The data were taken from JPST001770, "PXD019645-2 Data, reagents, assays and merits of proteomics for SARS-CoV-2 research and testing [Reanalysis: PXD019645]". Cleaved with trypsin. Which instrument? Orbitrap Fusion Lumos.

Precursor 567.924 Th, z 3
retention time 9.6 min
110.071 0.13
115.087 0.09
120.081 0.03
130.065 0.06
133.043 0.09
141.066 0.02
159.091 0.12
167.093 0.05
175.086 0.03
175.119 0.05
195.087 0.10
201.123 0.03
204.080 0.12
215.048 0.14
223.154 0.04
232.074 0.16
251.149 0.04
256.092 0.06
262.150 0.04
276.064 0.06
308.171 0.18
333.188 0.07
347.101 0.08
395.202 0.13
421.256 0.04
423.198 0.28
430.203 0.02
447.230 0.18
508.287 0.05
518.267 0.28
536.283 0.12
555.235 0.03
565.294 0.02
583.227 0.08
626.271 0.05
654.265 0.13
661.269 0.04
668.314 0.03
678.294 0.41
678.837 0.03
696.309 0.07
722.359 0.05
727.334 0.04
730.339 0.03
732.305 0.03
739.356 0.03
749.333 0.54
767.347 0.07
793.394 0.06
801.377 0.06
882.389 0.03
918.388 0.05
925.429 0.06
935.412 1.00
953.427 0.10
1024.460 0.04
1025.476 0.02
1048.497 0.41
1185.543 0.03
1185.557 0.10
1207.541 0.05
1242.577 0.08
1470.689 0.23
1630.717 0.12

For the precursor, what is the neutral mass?
It comes to 1700.750 Da, via (m/z − 1.00728) × 3.

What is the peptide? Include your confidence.
1. AC(+57.02)DLGHIWAC(+57.02)ANASR (confident, 99%)

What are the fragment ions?
H immonium at 110.071 | C(cam) immonium at 133.043 | W immonium at 159.091 | internal GH-CO at 167.093 | y1 at 175.119 | internal GH at 195.087 | a2 at 204.080 | internal HI-CO at 223.154 | b2 at 232.074 | internal HI at 251.149 | y2 at 262.150 | internal C(+57.02)D at 276.064 | internal LGH at 308.171 | y3 at 333.188 | b3 at 347.101 | internal LGHI at 421.256 | internal DLGH at 423.198 | y4-NH3 at 430.203 | y4 at 447.230 | y5 at 518.267 | a6 at 626.271 | b6 at 654.265 | y6-NH3 at 661.269 | y6 at 678.294 | y13-NH3(2+) at 727.334 | y7-NH3 at 732.305 | a7 at 739.356 | y7 at 749.333 | b7 at 767.347 | y8-NH3 at 918.388 | a8 at 925.429 | y8 at 935.412 | b8 at 953.427 | b9 at 1024.460 | y9 at 1048.497 | y10 at 1185.557 | y11 at 1242.577 | y13 at 1470.689 | y14 at 1630.717

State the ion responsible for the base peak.
The ion y8 accounts for m/z 935.412: the last 8 residues (WACANASR), charge 1+.

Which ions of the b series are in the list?
b2, b3, b6, b7, b8 and b9.